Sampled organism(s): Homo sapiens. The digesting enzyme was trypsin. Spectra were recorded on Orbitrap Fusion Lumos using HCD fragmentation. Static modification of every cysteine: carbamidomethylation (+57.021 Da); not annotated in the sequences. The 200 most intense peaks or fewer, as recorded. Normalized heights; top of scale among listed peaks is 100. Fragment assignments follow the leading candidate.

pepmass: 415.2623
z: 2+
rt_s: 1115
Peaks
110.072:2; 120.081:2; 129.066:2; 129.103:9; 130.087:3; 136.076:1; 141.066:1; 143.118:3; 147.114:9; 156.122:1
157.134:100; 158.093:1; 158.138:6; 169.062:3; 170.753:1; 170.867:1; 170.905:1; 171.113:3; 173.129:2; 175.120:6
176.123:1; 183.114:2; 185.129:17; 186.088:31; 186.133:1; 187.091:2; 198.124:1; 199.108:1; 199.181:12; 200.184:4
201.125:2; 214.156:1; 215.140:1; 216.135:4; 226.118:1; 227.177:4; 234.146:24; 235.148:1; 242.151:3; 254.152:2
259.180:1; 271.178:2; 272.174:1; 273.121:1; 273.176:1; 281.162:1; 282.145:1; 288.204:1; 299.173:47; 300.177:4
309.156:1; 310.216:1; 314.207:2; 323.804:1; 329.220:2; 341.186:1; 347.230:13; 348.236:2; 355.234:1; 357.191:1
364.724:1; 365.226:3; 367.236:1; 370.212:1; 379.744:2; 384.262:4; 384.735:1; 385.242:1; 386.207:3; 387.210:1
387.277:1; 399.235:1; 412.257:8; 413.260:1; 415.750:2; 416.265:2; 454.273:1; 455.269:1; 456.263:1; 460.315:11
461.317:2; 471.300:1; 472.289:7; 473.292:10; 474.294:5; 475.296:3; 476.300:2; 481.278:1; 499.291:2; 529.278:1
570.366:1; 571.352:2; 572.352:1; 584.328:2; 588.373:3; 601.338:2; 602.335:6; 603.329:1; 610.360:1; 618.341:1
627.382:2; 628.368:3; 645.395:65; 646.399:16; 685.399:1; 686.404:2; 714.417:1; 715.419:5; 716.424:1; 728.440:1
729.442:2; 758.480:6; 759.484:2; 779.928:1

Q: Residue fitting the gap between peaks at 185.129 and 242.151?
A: Gap 57.022: glycine (G), residue mass 57.021.

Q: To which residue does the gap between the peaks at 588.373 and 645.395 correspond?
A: gap=57.022; residue=glycine (G); residue mass=57.021

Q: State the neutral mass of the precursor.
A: 828.510 Da = 2 × (m/z − 1.00728).

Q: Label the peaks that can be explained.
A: y1 +K = 147.114 | y2 +S = 234.146 | y3 +I = 347.230 | y4 +L = 460.315 | y5 +Q = 588.373 | y6 +G = 645.395 | y7 +L = 758.480 | y7²⁺ = 379.744 | b2 +AL = 185.129 | b3 +G = 242.151 | b4 +Q = 370.212 | y1-H2O = 129.103 | y1-NH3 = 130.087 | y2-H2O = 216.135 | y3-H2O = 329.220 | y5-H2O = 570.366 | y5-NH3 = 571.352 | y6-H2O = 627.382 | y6-NH3 = 628.368 | a2 = 157.134 | a3 = 214.156 | internal LG-CO = 143.118 | internal GQ-CO = 158.093 | internal LG = 171.113 | internal IS-CO = 173.129 | internal IS-H2O = 183.114 | internal GQ = 186.088 | internal LI-CO = 199.181 | internal IS = 201.125 | internal LI = 227.177 | internal LGQ = 299.173 | internal LIS = 314.207 | internal QLI = 355.234 | internal LGQL = 412.257 | a2 isotope = 158.138 | b2 isotope = 186.133 | internal GQ isotope = 187.091 | internal LI-CO isotope = 200.184 | y2 isotope = 235.148 | internal LGQ isotope = 300.177 | y3 isotope = 348.236 | internal LGQL isotope = 413.260 | y4 isotope = 461.317 | y5-NH3 isotope = 572.352 | y6 isotope = 646.399 | y7 isotope = 759.484

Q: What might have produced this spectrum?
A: ALGQLISK (prob. 0.99)

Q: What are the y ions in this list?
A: y1, y2, y3, y4, y5, y6 and y7.

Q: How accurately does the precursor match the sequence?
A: The m/z should be 415.2607 in theory, so the error is +3.8 ppm.